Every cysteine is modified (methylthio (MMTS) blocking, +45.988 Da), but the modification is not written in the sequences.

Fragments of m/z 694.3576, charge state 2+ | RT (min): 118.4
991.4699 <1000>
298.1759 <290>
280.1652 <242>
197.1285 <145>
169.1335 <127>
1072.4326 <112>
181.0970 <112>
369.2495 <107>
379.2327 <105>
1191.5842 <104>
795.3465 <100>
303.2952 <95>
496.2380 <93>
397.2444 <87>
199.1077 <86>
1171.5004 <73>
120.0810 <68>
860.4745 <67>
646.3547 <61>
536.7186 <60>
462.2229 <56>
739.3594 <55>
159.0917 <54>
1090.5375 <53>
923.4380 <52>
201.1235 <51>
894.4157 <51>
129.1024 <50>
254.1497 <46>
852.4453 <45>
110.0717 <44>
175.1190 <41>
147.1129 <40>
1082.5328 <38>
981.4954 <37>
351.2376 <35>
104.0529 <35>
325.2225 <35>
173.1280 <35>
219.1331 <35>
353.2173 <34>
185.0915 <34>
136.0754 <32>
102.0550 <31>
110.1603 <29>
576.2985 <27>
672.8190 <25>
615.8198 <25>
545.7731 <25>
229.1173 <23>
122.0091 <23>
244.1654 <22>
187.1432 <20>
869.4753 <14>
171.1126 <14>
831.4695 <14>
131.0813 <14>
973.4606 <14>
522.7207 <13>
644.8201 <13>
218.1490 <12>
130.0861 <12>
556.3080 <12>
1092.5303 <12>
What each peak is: 169.1335 a2 | 171.1126 internal PT-28 | 173.1280 internal TV-28 | 175.1190 y1 | 181.0970 internal PT-18 | 185.0915 internal PS | 197.1285 b2 | 199.1077 internal PT | 201.1235 internal TV | 280.1652 b3-18 | 298.1759 b3 | 369.2495 a4 | 379.2327 b4-18 | 397.2444 b4 | 496.2380 y9^2+ | 545.7731 y10^2+ | 644.8201 y12^2+ | 646.3547 y6 | 795.3465 y7 | 894.4157 y8 | 973.4606 y9-18 | 991.4699 y9 | 1090.5375 y10 | 1191.5842 y11
Candidates:
* VPTVPVCPSSLSR [0.99]
Molecular formula: C59H102N16O18S2
Matched intensity: 66%
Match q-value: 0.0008
Source protein: Little elongation complex subunit 1 (Ice1, E9Q286)
Location: 1025-1037
Organism: Mus musculus
Measured neutral mass: 1386.701 Da
Stretches of unproven order: P8-S12

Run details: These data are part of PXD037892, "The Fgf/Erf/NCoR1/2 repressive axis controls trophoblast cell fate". The biological material was derived from Mus musculus. The sample: strain: TSGFP trophoblast stem cell line; material: trophoblast stem cells; genotype: Tbl1x-3xFlag overexpression; treatment: PD0325901; dose: 3 µM; extract: anti-FLAG co-immunoprecipitation of nuclear extract, on-bead digest; method: Q Exactive HF. The peptides result from digestion with trypsin. Dissociation method: HCD.